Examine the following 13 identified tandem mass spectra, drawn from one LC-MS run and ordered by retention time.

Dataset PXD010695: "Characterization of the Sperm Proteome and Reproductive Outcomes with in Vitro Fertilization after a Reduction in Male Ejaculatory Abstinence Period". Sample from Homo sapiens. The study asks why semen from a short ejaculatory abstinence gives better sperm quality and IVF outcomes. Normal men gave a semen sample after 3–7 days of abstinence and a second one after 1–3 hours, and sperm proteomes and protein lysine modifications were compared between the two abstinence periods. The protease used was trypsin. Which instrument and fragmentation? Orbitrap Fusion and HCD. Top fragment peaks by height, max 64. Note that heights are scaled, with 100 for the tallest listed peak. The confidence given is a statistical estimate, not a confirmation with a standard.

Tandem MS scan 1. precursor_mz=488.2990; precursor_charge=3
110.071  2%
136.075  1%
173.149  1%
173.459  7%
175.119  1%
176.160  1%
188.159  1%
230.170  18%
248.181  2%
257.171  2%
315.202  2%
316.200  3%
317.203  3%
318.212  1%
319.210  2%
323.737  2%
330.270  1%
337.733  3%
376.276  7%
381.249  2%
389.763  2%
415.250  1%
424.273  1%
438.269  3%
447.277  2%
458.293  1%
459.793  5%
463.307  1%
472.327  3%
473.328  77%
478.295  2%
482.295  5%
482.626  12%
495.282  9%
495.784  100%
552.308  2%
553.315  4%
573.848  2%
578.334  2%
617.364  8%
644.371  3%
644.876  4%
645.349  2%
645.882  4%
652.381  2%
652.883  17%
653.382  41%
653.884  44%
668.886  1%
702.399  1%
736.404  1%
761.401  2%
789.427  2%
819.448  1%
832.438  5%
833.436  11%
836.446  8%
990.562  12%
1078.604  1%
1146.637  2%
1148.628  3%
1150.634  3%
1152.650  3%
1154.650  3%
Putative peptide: [TMT6plex]-SK[TMT6plex]SNDPK[TMT6plex] (firm, 99%)
Molecular formula: C55[13C]12H114N13[15N]3O19 | Monoisotopic mass: 1461.8760 Da | Precursor mass error: -0.6 ppm | Bond coverage: 6 of 6 | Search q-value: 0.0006 | Taxon: Homo sapiens | Measured neutral mass: 1461.875 Da
Fragment assignments:
495.784,b5^2
473.328,y2
230.170,whole tag
990.562,b5
482.626,precursor-17^3
376.276,y1
482.295,precursor-18^3
337.733,b2^2
317.203,b1
438.269,b4^2
789.427,y5
381.249,b3^2
573.848,y6^2
702.399,y4

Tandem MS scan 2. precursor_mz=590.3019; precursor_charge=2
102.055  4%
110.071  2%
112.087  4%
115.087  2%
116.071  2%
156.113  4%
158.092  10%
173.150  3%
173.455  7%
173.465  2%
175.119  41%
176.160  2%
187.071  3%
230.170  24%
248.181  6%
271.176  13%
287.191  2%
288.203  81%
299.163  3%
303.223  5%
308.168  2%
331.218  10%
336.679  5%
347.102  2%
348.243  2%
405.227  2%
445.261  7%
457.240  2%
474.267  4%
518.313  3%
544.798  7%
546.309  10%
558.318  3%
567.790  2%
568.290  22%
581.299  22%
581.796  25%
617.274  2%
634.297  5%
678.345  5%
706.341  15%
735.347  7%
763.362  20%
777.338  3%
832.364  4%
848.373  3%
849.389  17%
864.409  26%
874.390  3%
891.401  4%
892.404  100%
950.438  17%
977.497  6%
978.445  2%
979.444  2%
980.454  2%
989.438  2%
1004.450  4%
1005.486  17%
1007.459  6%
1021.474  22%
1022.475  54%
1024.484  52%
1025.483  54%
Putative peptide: [TMT6plex]-TNTC[Carbamidomethyl]GELR (firm, 99%)
Molecular formula: C44[13C]4H83N14[15N]O17S | Monoisotopic mass: 1178.5917 Da | Precursor mass error: -2.0 ppm | Bond coverage: 7 of 7 | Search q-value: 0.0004 | Taxon: Homo sapiens | Measured neutral mass: 1178.589 Da
Fragment assignments:
892.404,b6
288.203,y2
175.119,y1
864.409,a6
581.796,precursor-17^2
230.170,whole tag
581.299,precursor-18^2
763.362,b5
849.389,y7
1005.486,b7
706.341,b4
271.176,y2-17
546.309,b3
331.218,b1
158.092,y1-17
445.261,b2
735.347,y6
977.497,a7
634.297,y5
303.223,a1
678.345,a4
102.055,imm. E
474.267,y4
832.364,y7-17
112.087,imm. R-17
518.313,a3
874.390,b6-18
187.071,int GE
457.240,y4-17
347.102,int C[Carbamidomethyl]GE
617.274,y5-17

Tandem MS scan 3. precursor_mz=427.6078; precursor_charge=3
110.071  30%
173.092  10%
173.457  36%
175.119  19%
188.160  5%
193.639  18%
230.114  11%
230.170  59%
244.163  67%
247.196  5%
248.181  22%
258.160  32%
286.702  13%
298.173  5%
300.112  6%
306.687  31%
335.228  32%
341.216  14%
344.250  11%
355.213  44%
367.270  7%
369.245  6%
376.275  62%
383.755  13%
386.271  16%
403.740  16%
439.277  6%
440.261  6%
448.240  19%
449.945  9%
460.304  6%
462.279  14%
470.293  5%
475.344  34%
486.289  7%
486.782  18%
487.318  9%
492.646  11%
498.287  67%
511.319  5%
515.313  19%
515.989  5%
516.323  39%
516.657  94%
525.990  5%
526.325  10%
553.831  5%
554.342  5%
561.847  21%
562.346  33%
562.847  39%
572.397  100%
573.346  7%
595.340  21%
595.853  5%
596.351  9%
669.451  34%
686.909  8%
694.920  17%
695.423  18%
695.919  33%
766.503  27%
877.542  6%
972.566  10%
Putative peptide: [TMT6plex]-REPPPVK[TMT6plex] (firm, 99%)
Molecular formula: C53[13C]8H103N13[15N]2O14 | Monoisotopic mass: 1279.8018 Da | Precursor mass error: -0.2 ppm | Bond coverage: 6 of 6 | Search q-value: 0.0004 | Taxon: Homo sapiens | Measured neutral mass: 1279.802 Da
Fragment assignments:
572.397,y3
498.287,b2-17
376.275,y1
230.170,whole tag
355.213,b4^2
475.344,y2
669.451,y4
258.160,b2^2
335.228,y4^2
306.687,b3^2
766.503,y5
595.340,b3-17
515.313,b2
193.639,b1^2
403.740,b5^2
386.271,b1
383.755,y5^2
286.702,y3^2
487.318,a2
877.542,y6-18
298.173,b3-17^2

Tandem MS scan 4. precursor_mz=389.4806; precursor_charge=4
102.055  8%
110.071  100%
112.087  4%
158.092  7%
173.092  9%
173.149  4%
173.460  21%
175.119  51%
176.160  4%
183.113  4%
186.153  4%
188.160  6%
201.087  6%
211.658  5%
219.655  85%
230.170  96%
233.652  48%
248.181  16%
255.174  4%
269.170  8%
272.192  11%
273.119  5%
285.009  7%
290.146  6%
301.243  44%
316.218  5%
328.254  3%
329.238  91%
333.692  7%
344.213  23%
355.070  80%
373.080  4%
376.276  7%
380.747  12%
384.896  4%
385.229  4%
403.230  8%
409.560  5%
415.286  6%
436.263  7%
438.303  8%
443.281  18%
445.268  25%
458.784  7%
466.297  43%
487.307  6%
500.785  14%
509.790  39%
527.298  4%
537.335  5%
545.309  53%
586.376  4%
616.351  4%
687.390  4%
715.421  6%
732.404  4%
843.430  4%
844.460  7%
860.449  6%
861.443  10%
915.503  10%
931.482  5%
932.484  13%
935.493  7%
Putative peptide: [TMT6plex]-VHAEEK[TMT6plex]LDR (firm, 99%)
Molecular formula: C62[13C]8H117N17[15N]2O20 | Monoisotopic mass: 1553.8931 Da | Precursor mass error: +0.1 ppm | Bond coverage: 8 of 8 | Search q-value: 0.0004 | Taxon: Homo sapiens | Measured neutral mass: 1553.893 Da
Fragment assignments:
110.071,imm. H
230.170,whole tag
329.238,b1
545.309,y7^2
175.119,y1
233.652,b2^2
301.243,a1
466.297,b2
509.790,y6^2
445.268,y5^2
500.785,y6-18^2
380.747,y4^2
173.092,int AE-28
102.055,imm. E
403.230,y3
269.170,b3^2
438.303,a2
333.692,b4^2
158.092,y1-17
436.263,y5-18^2
487.307,int EK[TMT6plex]
201.087,int AE
290.146,y2
715.421,int EK[TMT6plex]LD
409.560,y8^3
273.119,y2-17
537.335,b3
616.351,int EEK[TMT6plex]
385.229,b6^3 isotope
112.087,imm. R-17
687.390,int AEEK[TMT6plex]
384.896,b6^3
586.376,int K[TMT6plex]LD

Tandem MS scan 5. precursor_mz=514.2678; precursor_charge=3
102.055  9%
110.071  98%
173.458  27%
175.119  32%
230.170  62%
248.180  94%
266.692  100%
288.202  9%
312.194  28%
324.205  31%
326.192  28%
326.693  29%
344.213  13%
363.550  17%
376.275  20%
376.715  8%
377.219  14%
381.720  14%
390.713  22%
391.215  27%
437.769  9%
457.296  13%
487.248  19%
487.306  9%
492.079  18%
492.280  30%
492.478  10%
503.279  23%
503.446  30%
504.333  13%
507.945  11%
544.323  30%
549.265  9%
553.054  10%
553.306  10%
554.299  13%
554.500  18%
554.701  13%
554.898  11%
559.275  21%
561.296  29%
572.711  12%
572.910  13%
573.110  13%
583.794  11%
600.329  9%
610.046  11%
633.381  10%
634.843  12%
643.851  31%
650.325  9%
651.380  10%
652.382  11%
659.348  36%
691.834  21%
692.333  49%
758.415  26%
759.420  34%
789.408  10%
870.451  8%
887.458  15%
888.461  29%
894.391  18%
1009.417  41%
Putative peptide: [TMT6plex]-MGMTEDDK[TMT6plex]R (firm, 99%)
Molecular formula: C57[13C]8H111N15[15N]2O21S2 | Monoisotopic mass: 1539.7791 Da | Precursor mass error: +1.6 ppm | Bond coverage: 5 of 8 | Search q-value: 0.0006 | Taxon: Homo sapiens | Measured neutral mass: 1539.782 Da
Fragment assignments:
266.692,y2^2
230.170,whole tag
1009.417,b7
175.119,y1
324.205,y3^2
894.391,b6
381.720,y4^2
102.055,imm. E
650.325,b4
Another precursor seems to contribute: [TMT6plex]-NIGHEVDGNVVR [z=3] - b2 457.296, y5 544.323, b4 651.380, y6 659.348, y7 758.415, y8 887.458

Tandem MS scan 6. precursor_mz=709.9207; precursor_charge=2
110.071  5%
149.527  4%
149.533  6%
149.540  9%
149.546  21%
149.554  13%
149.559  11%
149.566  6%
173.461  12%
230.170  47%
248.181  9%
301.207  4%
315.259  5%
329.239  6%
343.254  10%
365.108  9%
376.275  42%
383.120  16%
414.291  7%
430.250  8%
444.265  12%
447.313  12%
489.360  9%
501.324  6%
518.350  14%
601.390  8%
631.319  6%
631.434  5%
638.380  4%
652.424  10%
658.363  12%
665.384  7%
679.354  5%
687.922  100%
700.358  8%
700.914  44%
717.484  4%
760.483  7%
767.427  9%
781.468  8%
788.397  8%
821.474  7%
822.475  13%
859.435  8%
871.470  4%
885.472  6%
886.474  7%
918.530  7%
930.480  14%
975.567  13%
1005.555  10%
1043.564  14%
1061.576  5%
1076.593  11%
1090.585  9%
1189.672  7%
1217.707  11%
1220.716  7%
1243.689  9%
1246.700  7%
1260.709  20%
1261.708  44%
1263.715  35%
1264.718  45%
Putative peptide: [TMT6plex]-LASHEYLK[TMT6plex] (good, 90%)
Molecular formula: C60[13C]8H109N13[15N]2O17 | Monoisotopic mass: 1417.8335 Da | Precursor mass error: -4.7 ppm | Bond coverage: 7 of 7 | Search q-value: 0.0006 | Taxon: Homo sapiens | Measured neutral mass: 1417.827 Da
Fragment assignments:
230.170,whole tag
700.914,precursor-18^2
376.275,y1
1043.564,b7
930.480,b6
1076.593,y7
343.254,b1
1005.555,y6
652.424,y3
489.360,y2
767.427,b5
781.468,y4
918.530,y5
414.291,b2
501.324,b3
110.071,imm. H
315.259,a1
638.380,b4

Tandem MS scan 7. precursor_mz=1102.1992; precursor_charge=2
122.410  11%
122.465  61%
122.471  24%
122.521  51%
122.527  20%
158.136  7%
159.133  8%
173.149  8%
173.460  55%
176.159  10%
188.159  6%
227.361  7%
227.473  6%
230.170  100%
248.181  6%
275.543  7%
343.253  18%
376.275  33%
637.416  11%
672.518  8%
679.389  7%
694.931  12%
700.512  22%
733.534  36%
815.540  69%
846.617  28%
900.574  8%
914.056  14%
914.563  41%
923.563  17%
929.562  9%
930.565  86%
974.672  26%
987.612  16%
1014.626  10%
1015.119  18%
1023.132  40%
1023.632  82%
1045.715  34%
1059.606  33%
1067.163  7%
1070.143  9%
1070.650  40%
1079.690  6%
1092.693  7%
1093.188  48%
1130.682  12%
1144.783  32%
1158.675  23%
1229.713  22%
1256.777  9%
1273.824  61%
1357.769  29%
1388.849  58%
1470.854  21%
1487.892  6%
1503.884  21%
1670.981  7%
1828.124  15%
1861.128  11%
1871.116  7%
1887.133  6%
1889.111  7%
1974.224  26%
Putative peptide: [TMT6plex]-LK[TMT6plex]DDEVAQLK[TMT6plex]K[TMT6plex] (firm, 99%)
Molecular formula: C88[13C]16H179N19[15N]4O27 | Monoisotopic mass: 2202.3759 Da | Precursor mass error: +3.6 ppm | Bond coverage: 10 of 10 | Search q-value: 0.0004 | Taxon: Homo sapiens | Measured neutral mass: 2202.384 Da
Fragment assignments:
230.170,whole tag
930.565,b4
815.540,b3
1273.824,y7
1388.849,y8
1093.188,precursor-18^2
914.563,b10^2
733.534,y2
1045.715,y5
376.275,y1
1059.606,b5
1144.783,y6
1357.769,b8
846.617,y3
974.672,y4
1158.675,b6
1229.713,b7
700.512,b2
1503.884,y9
1470.854,b9
343.253,b1
1828.124,b10
1130.682,a6
694.931,y8^2
1861.128,y10
637.416,y7^2
672.518,a2
679.389,b8^2

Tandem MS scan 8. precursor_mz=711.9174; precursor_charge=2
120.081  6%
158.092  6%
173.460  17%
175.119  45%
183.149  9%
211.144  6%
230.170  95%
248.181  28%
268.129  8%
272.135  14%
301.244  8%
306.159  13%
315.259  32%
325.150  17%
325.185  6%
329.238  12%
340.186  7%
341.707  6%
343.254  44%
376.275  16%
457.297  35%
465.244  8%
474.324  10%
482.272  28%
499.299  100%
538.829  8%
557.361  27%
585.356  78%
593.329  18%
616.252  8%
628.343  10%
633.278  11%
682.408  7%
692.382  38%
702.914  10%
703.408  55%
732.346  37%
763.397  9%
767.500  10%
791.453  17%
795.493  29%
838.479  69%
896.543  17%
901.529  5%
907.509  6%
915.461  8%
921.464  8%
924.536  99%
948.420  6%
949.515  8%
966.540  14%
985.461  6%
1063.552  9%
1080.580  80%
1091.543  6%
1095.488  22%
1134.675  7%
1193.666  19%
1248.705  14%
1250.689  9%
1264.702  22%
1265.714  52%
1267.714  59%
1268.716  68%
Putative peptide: [TMT6plex]-INQPIEPLNR (firm, 99%)
Molecular formula: C60[13C]4H108N17[15N]O18 | Monoisotopic mass: 1421.8194 Da | Precursor mass error: +0.6 ppm | Bond coverage: 8 of 9 | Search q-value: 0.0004 | Taxon: Homo sapiens | Measured neutral mass: 1421.820 Da
Fragment assignments:
499.299,y4
924.536,b6
230.170,whole tag
1080.580,y9
585.356,b3
838.479,y7
703.408,precursor-17^2
175.119,y1
343.254,b1
457.297,b2
315.259,a1
795.493,b5
482.272,y4-17
557.361,a3
896.543,a6
1248.705,b9
272.135,y2-17
966.540,y8
306.159,y5-17^2
702.914,precursor-18^2
767.500,a5
628.343,y5
183.149,int PI-28
1063.552,y9-17
949.515,y8-17
1134.675,b8
340.186,int PIE
682.408,b4
158.092,y1-17
211.144,int PI
907.509,b6-17
325.185,int PLN
Another precursor seems to contribute: [TMT6plex]-VFTDVPSNC[Carbamidomethyl]R [z=2] - y5 633.278, b4 692.382, y6 732.346, b5 791.453, y8 948.420, y9 1095.488

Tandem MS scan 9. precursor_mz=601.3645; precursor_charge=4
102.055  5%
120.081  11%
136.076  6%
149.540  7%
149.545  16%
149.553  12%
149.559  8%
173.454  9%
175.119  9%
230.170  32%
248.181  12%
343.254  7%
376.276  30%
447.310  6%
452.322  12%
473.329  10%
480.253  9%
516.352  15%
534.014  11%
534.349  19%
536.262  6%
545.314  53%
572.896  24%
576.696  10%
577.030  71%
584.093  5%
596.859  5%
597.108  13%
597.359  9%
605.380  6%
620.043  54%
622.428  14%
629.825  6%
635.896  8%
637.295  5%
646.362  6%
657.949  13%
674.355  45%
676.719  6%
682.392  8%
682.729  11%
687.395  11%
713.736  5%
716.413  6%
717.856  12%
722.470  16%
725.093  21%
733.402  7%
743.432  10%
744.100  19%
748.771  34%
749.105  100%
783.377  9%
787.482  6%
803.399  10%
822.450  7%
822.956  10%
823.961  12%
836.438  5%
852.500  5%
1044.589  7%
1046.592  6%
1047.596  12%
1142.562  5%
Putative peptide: [TMT6plex]-LSDEEREAVLQGLK[TMT6plex]K[TMT6plex] (firm, 99%)
Molecular formula: C97[13C]12H187N24[15N]3O32 | Monoisotopic mass: 2401.4149 Da | Precursor mass error: +5.8 ppm | Bond coverage: 11 of 14 | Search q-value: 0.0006 | Taxon: Homo sapiens | Measured neutral mass: 2401.429 Da
Fragment assignments:
577.030,y11^3
620.043,y12^3
545.314,b3
674.355,b4
230.170,whole tag
376.276,y1
572.896,y6^2
534.349,y10^3 isotope
722.470,y9^2
516.352,y5^2
622.428,y7^2
657.949,y8^2
597.108,precursor-17^4
452.322,y4^2
687.395,y14^3
534.014,y10^3
803.399,b5
480.253,b6^2
597.359,precursor-17^4 isotope
343.254,b1
646.362,a4
536.262,b7-17^2
629.825,b9^2
596.859,precursor-18^4
1142.562,b8-17
102.055,imm. E

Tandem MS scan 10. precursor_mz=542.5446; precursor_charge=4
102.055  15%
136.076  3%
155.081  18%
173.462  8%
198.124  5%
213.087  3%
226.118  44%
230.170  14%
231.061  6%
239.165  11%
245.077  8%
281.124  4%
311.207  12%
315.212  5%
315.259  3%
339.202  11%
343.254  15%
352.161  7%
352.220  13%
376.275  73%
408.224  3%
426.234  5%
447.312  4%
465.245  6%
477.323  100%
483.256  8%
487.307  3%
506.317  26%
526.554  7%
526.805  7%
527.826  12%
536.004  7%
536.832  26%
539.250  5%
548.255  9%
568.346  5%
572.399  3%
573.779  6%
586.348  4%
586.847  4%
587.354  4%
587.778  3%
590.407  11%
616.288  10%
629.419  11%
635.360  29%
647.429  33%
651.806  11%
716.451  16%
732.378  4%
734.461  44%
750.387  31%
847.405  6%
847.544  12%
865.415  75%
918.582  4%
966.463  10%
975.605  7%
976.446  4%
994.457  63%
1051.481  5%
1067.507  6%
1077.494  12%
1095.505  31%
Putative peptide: [TMT6plex]-LYEDDETPGALSGLTK[TMT6plex] (firm, 99%)
Molecular formula: C90[13C]8H157N19[15N]2O33 | Monoisotopic mass: 2166.1462 Da | Precursor mass error: +1.4 ppm | Bond coverage: 15 of 15 | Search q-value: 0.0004 | Taxon: Homo sapiens | Measured neutral mass: 2166.149 Da
Fragment assignments:
477.323,y2
865.415,b5
376.275,y1
994.457,b6
226.118,int PGA
734.461,y5
647.429,y4
750.387,b4
1095.505,b7
635.360,b3
536.832,y9^2
506.317,b2
155.081,int PG
716.451,y5-18
343.254,b1
102.055,imm. E
230.170,whole tag
1077.494,b7-18
527.826,y9-18^2
847.544,y6
239.165,y2^2
629.419,y4-18
339.202,int PGAL
590.407,y3
966.463,a6
483.256,int PGALSG
245.077,int ED
975.605,y8
1067.507,a7
847.405,b5-18
231.061,int DD
426.234,int PGALS
315.212,y4-18^2
918.582,y7
587.354,y10^2
976.446,b6-18
732.378,b4-18
572.399,y3-18
136.076,imm. Y
315.259,a1

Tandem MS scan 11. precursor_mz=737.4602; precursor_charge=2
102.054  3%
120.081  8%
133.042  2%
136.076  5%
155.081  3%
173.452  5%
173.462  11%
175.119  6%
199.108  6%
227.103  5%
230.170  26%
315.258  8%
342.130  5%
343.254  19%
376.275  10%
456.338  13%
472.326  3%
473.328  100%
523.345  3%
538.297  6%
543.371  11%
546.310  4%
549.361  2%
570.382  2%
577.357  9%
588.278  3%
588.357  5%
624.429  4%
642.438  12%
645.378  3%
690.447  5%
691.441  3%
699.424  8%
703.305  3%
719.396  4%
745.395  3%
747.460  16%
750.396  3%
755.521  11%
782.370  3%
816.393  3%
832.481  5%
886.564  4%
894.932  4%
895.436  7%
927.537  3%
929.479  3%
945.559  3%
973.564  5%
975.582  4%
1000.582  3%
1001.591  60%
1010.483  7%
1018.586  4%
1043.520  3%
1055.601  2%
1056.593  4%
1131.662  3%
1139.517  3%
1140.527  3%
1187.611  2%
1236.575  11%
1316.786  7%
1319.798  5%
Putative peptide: [TMT6plex]-LLSVLMDPK[TMT6plex] (firm, 99%)
Molecular formula: C62[13C]8H122N12[15N]2O17S | Monoisotopic mass: 1472.9042 Da | Precursor mass error: +1.1 ppm | Bond coverage: 8 of 8 | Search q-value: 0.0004 | Taxon: Homo sapiens | Measured neutral mass: 1472.906 Da
Fragment assignments:
473.328,y2
1001.591,b7
230.170,whole tag
343.254,b1
456.338,b2
642.438,b4
543.371,b3
755.521,b5
376.275,y1
315.258,a1
832.481,y5
588.357,y3
1018.586,y7
886.564,b6
719.396,y4
624.429,b4-18
1131.662,y8

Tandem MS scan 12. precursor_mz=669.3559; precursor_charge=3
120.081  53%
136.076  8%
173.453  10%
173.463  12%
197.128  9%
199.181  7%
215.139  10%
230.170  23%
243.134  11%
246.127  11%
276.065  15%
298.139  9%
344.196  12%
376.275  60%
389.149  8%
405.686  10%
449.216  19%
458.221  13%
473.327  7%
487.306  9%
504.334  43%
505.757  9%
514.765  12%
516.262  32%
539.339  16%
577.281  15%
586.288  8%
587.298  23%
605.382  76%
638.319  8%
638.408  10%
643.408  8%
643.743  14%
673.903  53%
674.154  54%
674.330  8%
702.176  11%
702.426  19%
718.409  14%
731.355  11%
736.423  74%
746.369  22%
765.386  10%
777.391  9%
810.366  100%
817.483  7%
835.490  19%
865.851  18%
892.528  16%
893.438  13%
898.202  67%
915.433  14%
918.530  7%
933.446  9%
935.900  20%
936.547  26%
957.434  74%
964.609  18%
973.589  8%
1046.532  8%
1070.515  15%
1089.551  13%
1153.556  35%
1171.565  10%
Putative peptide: [TMT6plex]-M[Oxidation]NFGDFLTVMTQK[TMT6plex] (firm, 99%)
Molecular formula: C84[13C]8H146N18[15N]2O25S2 | Monoisotopic mass: 2005.0419 Da | Precursor mass error: +2.0 ppm | Bond coverage: 9 of 12 | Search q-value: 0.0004 | Taxon: Homo sapiens | Measured neutral mass: 2005.046 Da
Fragment assignments:
810.366,b5
605.382,y3
957.434,b6
736.423,y4
376.275,y1
120.081,imm. F
504.334,y2
1153.556,b8-18
936.547,y6
230.170,whole tag
746.369,b5-64
835.490,y5
1070.515,b7
718.409,y4-18
893.438,b6-64
215.139,int LT
1171.565,b8
197.128,int LT-18
487.306,y2-17
638.319,b3
817.483,y5-18
918.530,y6-18

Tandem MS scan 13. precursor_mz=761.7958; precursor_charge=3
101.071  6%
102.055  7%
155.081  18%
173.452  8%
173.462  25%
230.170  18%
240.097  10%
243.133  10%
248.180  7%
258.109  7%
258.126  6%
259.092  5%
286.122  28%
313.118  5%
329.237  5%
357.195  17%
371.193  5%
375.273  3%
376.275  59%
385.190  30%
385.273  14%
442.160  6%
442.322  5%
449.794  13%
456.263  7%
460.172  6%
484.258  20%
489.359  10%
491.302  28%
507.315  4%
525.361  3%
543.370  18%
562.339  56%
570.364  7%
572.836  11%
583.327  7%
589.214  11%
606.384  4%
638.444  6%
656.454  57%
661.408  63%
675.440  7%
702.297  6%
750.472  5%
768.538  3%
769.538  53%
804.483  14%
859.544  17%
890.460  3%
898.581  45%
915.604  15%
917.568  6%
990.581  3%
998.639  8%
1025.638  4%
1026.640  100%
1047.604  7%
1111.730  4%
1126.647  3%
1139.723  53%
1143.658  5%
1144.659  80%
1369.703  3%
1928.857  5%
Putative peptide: [TMT6plex]-VLTILEQIPGMVVVADK[TMT6plex] (firm, 99%)
Molecular formula: C99[13C]8H185N21[15N]2O28S | Monoisotopic mass: 2282.3689 Da | Precursor mass error: -1.5 ppm | Bond coverage: 15 of 16 | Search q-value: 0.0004 | Taxon: Homo sapiens | Measured neutral mass: 2282.366 Da
Fragment assignments:
1026.640,b7
1144.659,y9
661.408,y4
376.275,y1
656.454,b4
562.339,y3
1139.723,b8
769.538,b5
898.581,b6
385.190,int PGMV
491.302,y2
286.122,int PGM
484.258,int PGMVV
155.081,int PG
230.170,whole tag
543.370,b3
859.544,y6
572.836,y9^2
243.133,int LE
240.097,int EQ-18
998.639,a7
258.109,int EQ
1047.604,y8
583.327,int PGMVVV
102.055,imm. E
638.444,b4-18
101.071,imm. Q
371.193,int LEQ
442.322,b2
329.237,b1
1111.730,a8
1126.647,y9-18
525.361,b3-18
990.581,y7